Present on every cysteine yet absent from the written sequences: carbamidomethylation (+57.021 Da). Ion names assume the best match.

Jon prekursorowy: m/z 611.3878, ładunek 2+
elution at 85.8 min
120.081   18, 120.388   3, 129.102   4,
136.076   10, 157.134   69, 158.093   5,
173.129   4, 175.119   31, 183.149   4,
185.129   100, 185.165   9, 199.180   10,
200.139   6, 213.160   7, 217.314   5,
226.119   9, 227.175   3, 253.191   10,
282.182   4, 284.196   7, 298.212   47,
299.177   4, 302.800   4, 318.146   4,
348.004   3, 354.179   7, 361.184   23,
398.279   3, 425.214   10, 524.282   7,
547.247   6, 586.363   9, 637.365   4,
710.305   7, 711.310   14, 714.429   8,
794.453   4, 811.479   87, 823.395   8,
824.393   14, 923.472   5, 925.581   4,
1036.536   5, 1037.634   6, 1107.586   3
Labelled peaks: y(1) (175.119), y(5) (586.363), y(6) (714.429), y(7) (811.479), b(2) (185.129), b(3) (298.212), y(1)-17 (158.093), y(7)-17 (794.453), a(2) (157.134), int VI-28 (185.165), int IL-28 (199.180), int VI (213.160), int PQ (226.119), int IL (227.175), int AVI (284.196), int PQQ (354.179), int PQQA (425.214), int PQQAV (524.282), int PQQAVI (637.365)
Peptide call: AILIPQQAVIR 0.99
Mods: none | Calculated monoisotopic mass: 1220.7605 Da | Matched intensity: 70% | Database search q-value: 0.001

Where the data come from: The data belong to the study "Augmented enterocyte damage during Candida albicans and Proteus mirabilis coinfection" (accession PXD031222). The study's record names Candida albicans and Proteus mirabilis HI4320. Recorded for this sample: strain: HI4320; medium: KBM cell culture medium; treatment: none (unconditioned medium); time: 5 h. The protease here was trypsin. Instrument | Q Exactive HF.